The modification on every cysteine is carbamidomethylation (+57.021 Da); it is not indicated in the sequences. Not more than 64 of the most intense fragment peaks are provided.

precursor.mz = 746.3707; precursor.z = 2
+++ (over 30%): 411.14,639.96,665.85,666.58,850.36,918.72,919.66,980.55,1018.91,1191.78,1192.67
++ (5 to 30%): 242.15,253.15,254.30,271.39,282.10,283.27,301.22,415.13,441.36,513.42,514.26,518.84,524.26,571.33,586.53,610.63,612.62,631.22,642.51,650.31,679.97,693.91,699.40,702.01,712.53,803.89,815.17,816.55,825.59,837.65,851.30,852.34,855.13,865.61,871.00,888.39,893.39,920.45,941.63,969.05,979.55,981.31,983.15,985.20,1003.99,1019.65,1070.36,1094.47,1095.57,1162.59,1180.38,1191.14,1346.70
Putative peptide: (+27.99)-GKSPDEALENIYK (probable, 85%)
Modifications: formylation on the N-terminus
Chemical formula: C65H102N16O24
Theoretical neutral mass: 1490.7253 Da
Precursor mass error: +1.0 ppm
Bond coverage: 6 of 12
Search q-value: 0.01
Taxon: Sus scrofa
Measured neutral mass: 1490.727 Da
Stretches of unproven order: G1-K2, A7-L8, E9-K13
Explained peaks: 666.58 y5, 850.36 y7, 979.55 y8, 1094.47 y9, 1191.78 y10, 639.96 y11^2, 301.22 b3, 513.42 b5, 851.30 y7 13C, 1095.57 y9 13C, 1192.67 y10 13C

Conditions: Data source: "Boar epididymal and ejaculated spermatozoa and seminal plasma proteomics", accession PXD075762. Sample source (organism): Sus scrofa domesticus. Recorded for this sample: strain: Pietrain; material: epididymal spermatozoa; health: mature fertile; fraction: gel band 16; extract: SDS extraction, SDS-PAGE in-gel tryptic digest. The digest was prepared with trypsin. Fragmentation was carried out by CID, with LTQ Orbitrap Velos as the instrument. Low-resolution MS/MS; allow 0.5 m/z on fragment masses.